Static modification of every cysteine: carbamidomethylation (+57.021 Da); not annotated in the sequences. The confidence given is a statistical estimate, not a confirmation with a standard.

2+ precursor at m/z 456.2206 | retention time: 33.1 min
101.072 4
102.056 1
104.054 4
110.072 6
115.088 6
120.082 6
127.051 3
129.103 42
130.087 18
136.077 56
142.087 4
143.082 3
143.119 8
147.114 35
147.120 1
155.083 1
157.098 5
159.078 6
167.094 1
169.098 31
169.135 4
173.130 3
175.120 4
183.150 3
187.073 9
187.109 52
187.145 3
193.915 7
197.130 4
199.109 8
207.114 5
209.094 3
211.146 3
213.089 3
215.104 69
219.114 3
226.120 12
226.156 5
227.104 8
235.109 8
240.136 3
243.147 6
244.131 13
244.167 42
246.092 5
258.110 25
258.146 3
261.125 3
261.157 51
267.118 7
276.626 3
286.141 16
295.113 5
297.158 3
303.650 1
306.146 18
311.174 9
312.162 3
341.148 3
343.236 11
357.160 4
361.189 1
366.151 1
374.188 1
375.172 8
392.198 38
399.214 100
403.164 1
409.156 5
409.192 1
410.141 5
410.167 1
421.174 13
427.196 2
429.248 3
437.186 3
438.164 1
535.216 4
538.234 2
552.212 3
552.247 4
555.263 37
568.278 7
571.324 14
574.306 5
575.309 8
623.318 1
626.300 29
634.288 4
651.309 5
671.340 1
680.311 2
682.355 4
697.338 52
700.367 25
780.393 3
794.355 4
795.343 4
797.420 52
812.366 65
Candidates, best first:
- VDAAYMNK (99%)
Monoisotopic mass: 910.4219 Da | Precursor mass error: +5.3 ppm | Intensity explained: 60% | Bonds covered: 7 of 7 | Precursor neutral mass: 910.427 Da
Fragment annotation: 104.05 [imm. M] | 115.09 [internal-AA-CO] | 129.10 [y1-H2O] | 130.09 [y1-NH3] | 136.08 [imm. Y] | 143.08 [internal-AA] | 147.11 [y1] | 159.08 [internal-DA-CO] | 187.07 [internal-DA] | 187.11 [a2] | 207.11 [internal-AY-CO] | 215.10 [b2] | 235.11 [internal-AY] | 243.15 [y2-H2O] | 244.13 [y2-NH3] | 246.09 [internal-MN] | 258.11 [internal-DAA] | 258.15 [a3] | 261.16 [y2] | 267.12 [internal-YM-CO] | 286.14 [b3] | 295.11 [internal-YM] | 306.15 [internal-AAY] | 366.15 [internal-AYM] | 374.19 [y3-H2O] | 375.17 [y3-NH3] | 392.20 [y3] | 409.16 [internal-YMN] | 421.17 [internal-DAAY] | 437.19 [internal-AAYM] | 538.23 [y4-NH3] | 555.26 [y4] | 626.30 [y5] | 680.31 [y6-NH3] | 697.34 [y6] | 794.36 [y7-H2O] | 795.34 [y7-NH3] | 812.37 [y7]

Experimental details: The sample comes from Homo sapiens. The sample: material: saliva; clinical group: healthy. Fragmentation technique: HCD.